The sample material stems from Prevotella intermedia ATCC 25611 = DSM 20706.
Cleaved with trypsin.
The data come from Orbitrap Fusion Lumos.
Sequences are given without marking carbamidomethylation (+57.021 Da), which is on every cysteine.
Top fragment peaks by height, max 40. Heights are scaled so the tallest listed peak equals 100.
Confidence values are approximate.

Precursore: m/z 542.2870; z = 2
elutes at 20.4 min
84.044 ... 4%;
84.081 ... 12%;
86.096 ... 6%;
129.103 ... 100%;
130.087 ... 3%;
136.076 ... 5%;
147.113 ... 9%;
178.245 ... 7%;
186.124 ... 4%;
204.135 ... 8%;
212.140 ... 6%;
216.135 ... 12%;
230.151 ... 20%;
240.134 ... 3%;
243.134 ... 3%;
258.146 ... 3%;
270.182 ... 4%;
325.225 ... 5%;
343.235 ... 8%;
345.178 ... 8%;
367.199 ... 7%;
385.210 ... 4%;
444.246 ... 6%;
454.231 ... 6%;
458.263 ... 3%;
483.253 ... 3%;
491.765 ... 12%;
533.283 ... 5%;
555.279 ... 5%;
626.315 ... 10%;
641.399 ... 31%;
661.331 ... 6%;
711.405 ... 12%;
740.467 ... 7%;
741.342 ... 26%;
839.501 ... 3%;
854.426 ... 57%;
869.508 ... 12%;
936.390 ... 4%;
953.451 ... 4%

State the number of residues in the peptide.
Its length is 10 residues.

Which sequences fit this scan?
TKLDATSYGK, 0.99

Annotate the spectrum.
immonium K-NH3 (84.081) | immonium L/I (86.096) | y(1)-H2O (129.103) | y(1)-NH3 (130.087) | immonium Y (136.076) | y(1) (147.113) | y(2)-H2O (186.124) | y(2) (204.135) | b(2)-H2O (212.140) | b(2) (230.151) | b(3)-H2O (325.225) | b(3) (343.235) | y(3) (367.199) | y(4) (454.231) | b(4) (458.263) | y(9)-NH3²⁺ (483.253) | y(9)²⁺ (491.765) | precursor-H2O²⁺ (533.283) | y(5) (555.279) | y(6) (626.315) | y(7) (741.342) | y(8) (854.426)

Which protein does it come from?
BatA (CLI71_06075, A0A1P8JNS0), residues 282 to 291; the same sequence is also encoded elsewhere (other genes: 3).

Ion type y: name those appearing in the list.
y1, y2, y3, y4, y5, y6, y7, y8 and y9.

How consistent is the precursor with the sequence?
Theoretical m/z 542.2877; mass error -1.2 ppm.

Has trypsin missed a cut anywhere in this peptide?
1 left uncut: after K2.